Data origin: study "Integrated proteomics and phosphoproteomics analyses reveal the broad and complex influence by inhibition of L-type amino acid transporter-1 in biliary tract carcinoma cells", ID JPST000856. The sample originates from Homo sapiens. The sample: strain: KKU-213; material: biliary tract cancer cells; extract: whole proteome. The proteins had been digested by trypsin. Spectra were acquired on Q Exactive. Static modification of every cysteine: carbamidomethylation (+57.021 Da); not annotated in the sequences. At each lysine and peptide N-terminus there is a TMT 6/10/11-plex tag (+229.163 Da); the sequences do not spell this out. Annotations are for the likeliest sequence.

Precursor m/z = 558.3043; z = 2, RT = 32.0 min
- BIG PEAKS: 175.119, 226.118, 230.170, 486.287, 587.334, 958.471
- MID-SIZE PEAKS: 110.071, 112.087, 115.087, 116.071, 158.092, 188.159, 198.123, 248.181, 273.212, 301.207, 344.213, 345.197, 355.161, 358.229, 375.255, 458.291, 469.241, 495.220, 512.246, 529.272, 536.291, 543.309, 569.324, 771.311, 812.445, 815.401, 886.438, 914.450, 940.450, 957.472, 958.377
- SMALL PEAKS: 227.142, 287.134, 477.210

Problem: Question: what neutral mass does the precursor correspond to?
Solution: It is 1114.594 Da, since (m/z − 1.00728) × 2 gives that value.

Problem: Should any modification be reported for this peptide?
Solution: No reportable modification.

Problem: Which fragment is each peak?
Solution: 175.119 is y1, 529.272 is y4, 815.401 is y7, 301.207 is b1, 358.229 is b2, 486.287 is b3, 587.334 is b4, 812.445 is b6, 158.092 is y1-NH3, 287.134 is y2-NH3, 512.246 is y4-NH3, 569.324 is b4-H2O, 273.212 is a1, 458.291 is a3, 198.123 is int(PQ-CO), 226.118 is int(PQ), 355.161 is int(PQE), 112.087 is imm. R-NH3, 230.170 is whole tag

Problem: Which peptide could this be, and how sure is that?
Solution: AGQTPQER (99%)

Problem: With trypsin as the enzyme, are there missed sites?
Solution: Missed sites: 0.

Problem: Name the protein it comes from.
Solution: Fatty acyl-CoA reductase 1 (FAR1, Q8WVX9), residues 48 to 55.

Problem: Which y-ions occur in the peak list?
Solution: y1, y4 and y7.

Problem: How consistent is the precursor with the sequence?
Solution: The expected m/z is 558.3040, making the error +0.6 ppm.